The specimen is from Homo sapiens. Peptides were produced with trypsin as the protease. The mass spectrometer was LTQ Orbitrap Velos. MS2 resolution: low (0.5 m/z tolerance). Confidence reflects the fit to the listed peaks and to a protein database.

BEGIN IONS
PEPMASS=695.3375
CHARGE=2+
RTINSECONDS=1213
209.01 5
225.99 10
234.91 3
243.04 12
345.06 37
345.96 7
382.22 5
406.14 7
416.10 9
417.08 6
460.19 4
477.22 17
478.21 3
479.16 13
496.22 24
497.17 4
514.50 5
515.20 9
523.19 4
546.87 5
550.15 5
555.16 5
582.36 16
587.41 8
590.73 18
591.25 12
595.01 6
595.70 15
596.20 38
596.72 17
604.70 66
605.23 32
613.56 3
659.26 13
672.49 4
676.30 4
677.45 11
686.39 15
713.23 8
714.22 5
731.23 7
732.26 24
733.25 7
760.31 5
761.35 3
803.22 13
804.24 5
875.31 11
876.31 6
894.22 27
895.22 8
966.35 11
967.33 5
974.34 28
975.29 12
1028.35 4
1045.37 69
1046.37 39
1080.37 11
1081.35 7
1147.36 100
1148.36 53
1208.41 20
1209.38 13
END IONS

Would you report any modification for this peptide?
No.

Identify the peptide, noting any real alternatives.
1. NKPGVYTDVAYY (near certain, 99%)

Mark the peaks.
225.99 b2-NH3
243.04 b2
345.06 y2
416.10 y3
479.16 b5-NH3
496.22 b5
515.20 y4
604.70 b11++
659.26 b6
686.39 precursor-H2O++
713.23 y6-H2O
731.23 y6
732.26 a7
760.31 b7
761.35 b7 13C
875.31 b8
894.22 y7
895.22 y7 13C
974.34 b9
1028.35 b10-NH3
1045.37 b10
1046.37 b10 13C
1147.36 y10
1148.36 y10 13C
1208.41 b11
1209.38 b11 13C